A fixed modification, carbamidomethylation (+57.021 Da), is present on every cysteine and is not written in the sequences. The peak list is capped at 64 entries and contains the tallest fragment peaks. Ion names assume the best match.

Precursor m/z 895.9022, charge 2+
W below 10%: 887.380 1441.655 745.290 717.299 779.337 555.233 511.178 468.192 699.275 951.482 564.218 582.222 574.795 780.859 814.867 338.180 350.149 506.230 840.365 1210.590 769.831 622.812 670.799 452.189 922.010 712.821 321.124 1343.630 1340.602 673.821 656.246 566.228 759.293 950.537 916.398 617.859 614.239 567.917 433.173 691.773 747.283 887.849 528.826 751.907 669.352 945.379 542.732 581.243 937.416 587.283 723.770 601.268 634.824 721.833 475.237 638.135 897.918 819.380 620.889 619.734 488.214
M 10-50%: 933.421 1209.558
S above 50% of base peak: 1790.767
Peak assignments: y2+ at 338.180, b4-H2O+ at 433.173, y3+ at 475.237, b5-H2O+ at 564.218, b5+ at 582.222, y10++ at 670.799, y11-NH3++ at 712.821, b6+ at 745.290, y12-H2O++ at 769.831, y6+ at 819.380, b7-H2O+ at 840.365, parent-NH3++ at 887.380, y7-NH3+ at 916.398, y7+ at 933.421, y9+ at 1209.558, y10+ at 1340.602, y11+ at 1441.655, parent+ at 1790.767
Call: YADTMYINTNEHYR
Conf.: very strong, 99%
Formula: C78H111N21O26S
Mass error: +9.4 ppm
Bonds covered: 8 of 13
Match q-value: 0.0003
Precursor neutral mass: 1789.790 Da
Specificity: one end was not made by the enzyme
Residues whose order the peaks leave open: Y1-D3, T9-E11, Y13-R14

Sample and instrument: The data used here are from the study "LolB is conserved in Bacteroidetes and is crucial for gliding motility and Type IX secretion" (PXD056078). Biological source: Flavobacterium johnsoniae. Digestion was done with trypsin. Which instrument? timsTOF Pro.